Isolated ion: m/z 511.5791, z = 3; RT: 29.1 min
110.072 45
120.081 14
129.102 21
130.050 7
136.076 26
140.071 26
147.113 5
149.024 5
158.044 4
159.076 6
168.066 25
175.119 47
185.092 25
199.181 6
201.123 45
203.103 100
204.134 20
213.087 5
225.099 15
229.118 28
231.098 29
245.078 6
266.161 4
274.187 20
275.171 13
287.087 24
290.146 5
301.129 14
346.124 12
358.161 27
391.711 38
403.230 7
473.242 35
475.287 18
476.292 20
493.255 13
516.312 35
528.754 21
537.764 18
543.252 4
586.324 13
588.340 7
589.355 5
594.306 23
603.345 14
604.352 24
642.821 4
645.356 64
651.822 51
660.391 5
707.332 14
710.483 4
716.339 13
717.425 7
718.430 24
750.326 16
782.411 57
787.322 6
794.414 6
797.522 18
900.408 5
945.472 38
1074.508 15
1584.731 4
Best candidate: TEDLEYHELLDR
Confidence: 0.99
PTMs: none; Molecular formula: C66H101N17O25; Theoretical neutral mass: 1531.7155 Da; Intensity explained: 63%; Species: Homo sapiens; Neutral mass: 1531.715 Da
What each peak is:
175.119	y1 +R
290.146	y2 +D
403.230	y3 +L
516.312	y4 +L
645.356	y5 +E
782.411	y6 +H
391.711	y6(2+)
945.472	y7 +Y
473.242	y7(2+)
537.764	y8(2+) +E
594.306	y9(2+) +L
651.822	y10(2+) +D
716.339	y11(2+) +E
231.098	b2 +TE
346.124	b3 +D
528.754	y8-H2O(2+)
707.332	y11-H2O(2+)
213.087	b2-H2O
203.103	a2
201.123	int. DL-CO
229.118	int. DL
245.078	int. ED
301.129	int. YH
358.161	int. EDL
543.252	int. LEYH
110.072	imm(H)
136.076	imm(Y)

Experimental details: The specimen is from Homo sapiens. Sample conditions: run type: fraction series; strain: Hep3B; material: cells; health: hepatocellular carcinoma; method: Q Exactive, data-dependent LC-MS/MS; fraction: fraction 18. Ion dissociation was performed by HCD.